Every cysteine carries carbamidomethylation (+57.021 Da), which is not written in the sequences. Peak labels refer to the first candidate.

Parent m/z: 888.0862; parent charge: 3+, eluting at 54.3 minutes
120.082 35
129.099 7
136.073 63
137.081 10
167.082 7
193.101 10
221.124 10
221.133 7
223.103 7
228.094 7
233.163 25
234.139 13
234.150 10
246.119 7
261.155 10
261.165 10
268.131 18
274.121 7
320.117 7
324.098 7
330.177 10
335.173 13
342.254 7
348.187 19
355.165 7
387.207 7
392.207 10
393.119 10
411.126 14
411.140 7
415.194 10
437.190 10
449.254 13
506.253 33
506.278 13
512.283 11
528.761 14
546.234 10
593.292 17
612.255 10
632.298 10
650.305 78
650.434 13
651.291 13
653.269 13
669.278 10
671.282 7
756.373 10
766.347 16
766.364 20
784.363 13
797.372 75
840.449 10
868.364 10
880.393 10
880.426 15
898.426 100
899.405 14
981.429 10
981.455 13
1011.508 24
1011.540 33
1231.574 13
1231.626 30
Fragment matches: y2 +SK (234.150), y4 +GT (392.207), y6 +GG (506.253), y7 +S (593.292), y8 +G (650.305), y9 +F (797.372), y10 +T (898.426), y11 +L (1011.508), y13 +GY (1231.574), b2 +LF (261.155), b3 +S (348.187), b5 +YC (671.282), b6 +L (784.363), y1-18 (129.099), y8-18 (632.298), y10-18 (880.426), b3-18 (330.177), b5-18 (653.269), b6-18 (766.364), a2 (233.163), a6 (756.373), int(CL) (274.121), int(YC) (324.098), int(SYC-18) (393.119), int(SYC) (411.126), immonium F (120.082), immonium Y (136.073)
Shortlist:
- LFSYCLPSTSSSTGYLTFGSGGGTSK - high
Elemental formula: C117H176N28O41S
Precursor mass error: +3.7 ppm
Matched intensity: 61%
Bonds covered: 13 of 25
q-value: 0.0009
Measured neutral mass: 2661.237 Da
Residues whose order the peaks leave open: L1-F2, Y4-C5, P7-T13, G14-Y15, G23-T24, S25-K26

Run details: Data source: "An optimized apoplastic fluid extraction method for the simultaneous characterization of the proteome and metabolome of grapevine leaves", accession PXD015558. The sample under study is from Vitis vinifera. Sample details: material: leaf apoplastic fluid; extract: apoplastic proteins, methanol/ammonium acetate precipitated, in-gel trypsin digest. Protease for the digest: trypsin. Spectra from TripleTOF 6600.